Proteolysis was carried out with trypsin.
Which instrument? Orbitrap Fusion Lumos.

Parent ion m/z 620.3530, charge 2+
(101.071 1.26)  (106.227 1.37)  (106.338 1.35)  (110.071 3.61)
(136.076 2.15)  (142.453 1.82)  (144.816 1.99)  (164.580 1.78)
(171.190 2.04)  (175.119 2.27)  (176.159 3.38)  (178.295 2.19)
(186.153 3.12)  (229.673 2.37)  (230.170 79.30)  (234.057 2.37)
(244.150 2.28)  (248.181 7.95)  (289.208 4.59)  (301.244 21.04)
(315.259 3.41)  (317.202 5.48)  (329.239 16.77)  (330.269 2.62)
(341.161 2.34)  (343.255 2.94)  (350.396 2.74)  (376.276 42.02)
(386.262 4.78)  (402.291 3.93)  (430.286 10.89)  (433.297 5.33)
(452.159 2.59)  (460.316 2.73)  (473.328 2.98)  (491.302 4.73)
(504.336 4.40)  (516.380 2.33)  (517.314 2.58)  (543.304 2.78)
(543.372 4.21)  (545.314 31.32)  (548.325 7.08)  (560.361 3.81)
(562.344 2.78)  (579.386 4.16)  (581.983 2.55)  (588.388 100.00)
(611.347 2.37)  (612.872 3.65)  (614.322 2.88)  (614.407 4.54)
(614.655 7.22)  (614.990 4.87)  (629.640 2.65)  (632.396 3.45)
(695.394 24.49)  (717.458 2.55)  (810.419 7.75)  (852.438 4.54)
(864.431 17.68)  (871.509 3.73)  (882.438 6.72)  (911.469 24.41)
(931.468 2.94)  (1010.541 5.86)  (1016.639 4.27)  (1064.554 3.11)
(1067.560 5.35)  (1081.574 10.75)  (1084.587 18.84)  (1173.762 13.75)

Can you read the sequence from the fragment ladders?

Taking the precursor at m/z 620.3530 with its charge of 2+, we get a neutral mass of 1238.691 Da.

y ions, from the C-terminus, starting at water plus a proton (19.018):
y1 376.276: +357.258 = K(+229.16)
y2 491.302: +115.026 = D
y3 548.325: +57.023 = G
y4 695.394: +147.069 = F
y5 810.419: +115.025 = D
y6 911.469: +101.050 = T
From the last y ion up to MH+: 328.23 = V with the terminal +229.16

Starting from a proton (1.007), the b series reads from the N-terminus:
b1 329.239: +328.232 = V with the terminal +229.16
b2 430.286: +101.047 = T
b3 545.314: +115.028 = D
b? 864.431: +319.117 = an unassigned stretch
MH+ - H2O - last b ion: 357.26 = K(+229.16)

The peptide in the match is (tmt)-VTDFGDK(tmt), at 1238.691 Da by calculation.

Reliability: 99%
Labelled peaks: 376.276 y1; 491.302 y2; 548.325 y3; 695.394 y4; 810.419 y5; 911.469 y6; 329.239 b1; 430.286 b2; 545.314 b3; 864.431 b6; 301.244 a1; 402.291 a2; 517.314 a3; 611.347 precursor-H2O++; 230.170 whole tag